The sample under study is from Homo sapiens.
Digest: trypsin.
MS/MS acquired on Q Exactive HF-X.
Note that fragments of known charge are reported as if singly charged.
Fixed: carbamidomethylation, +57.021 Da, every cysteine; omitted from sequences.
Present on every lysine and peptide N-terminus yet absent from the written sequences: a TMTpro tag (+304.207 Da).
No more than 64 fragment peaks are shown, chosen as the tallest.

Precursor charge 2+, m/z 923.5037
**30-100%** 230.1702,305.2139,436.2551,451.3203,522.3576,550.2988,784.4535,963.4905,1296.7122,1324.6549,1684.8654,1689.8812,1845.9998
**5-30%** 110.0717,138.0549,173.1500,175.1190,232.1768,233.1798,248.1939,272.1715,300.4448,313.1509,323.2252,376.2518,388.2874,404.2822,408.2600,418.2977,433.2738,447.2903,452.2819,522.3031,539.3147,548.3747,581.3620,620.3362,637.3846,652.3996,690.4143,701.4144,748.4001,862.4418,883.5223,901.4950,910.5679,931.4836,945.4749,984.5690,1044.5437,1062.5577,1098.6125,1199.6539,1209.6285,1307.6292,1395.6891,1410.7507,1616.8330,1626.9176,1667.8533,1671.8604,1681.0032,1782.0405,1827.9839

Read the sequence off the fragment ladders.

The precursor has m/z 923.5037 and charge 2+, which gives a neutral mass of 1844.993 Da.

y ions in order from the C-terminus, measured from water plus a proton (19.018):
y1 451.3203: +432.3025 = K(+304.21)
y2 522.3576: +71.0373 = A
y3 637.3846: +115.0270 = D
y4 784.4535: +147.0689 = F
y5 883.5223: +99.0688 = V
y6 984.5690: +101.0467 = T
y7 1098.6125: +114.0435 = N
y8 1199.6539: +101.0414 = T
y9 1296.7122: +97.0583 = P
y10 1410.7507: +114.0385 = N
Remaining mass between the last y ion and MH+: 435.25 = M with the terminal +304.21

For the b series, read from the N-terminus and start from a proton (1.007):
b1 436.2551: +435.2478 = M with the terminal +304.21
b2 550.2988: +114.0437 = N
b4 748.4001: +198.1013 = a gap that may be P + T (this step gives no order)
b5 862.4418: +114.0417 = N
b6 963.4905: +101.0487 = T
b7 1062.5577: +99.0672 = V
b8 1209.6285: +147.0708 = F
b9 1324.6549: +115.0264 = D
b10 1395.6891: +71.0342 = A
What remains between the final b ion and the whole peptide (MH+, less water)? 432.30 = K(+304.21)

Sequence matched: MNPTNTVFDAK (theoretical mass 1844.995 Da).

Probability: 0.99
What each peak is: {"305.2139": "cleaved tag", "313.1509": "int NPT", "408.2600": "a1", "436.2551": "b1", "451.3203": "y1", "522.3031": "a2", "522.3576": "y2", "550.2988": "b2", "637.3846": "y3", "748.4001": "b4", "784.4535": "y4", "862.4418": "b5", "883.5223": "y5", "945.4749": "b6-18", "963.4905": "b6", "984.5690": "y6", "1044.5437": "b7-18", "1062.5577": "b7", "1098.6125": "y7", "1199.6539": "y8", "1209.6285": "b8", "1296.7122": "y9", "1307.6292": "b9-17", "1324.6549": "b9", "1395.6891": "b10", "1410.7507": "y10", "1845.9998": "prec"}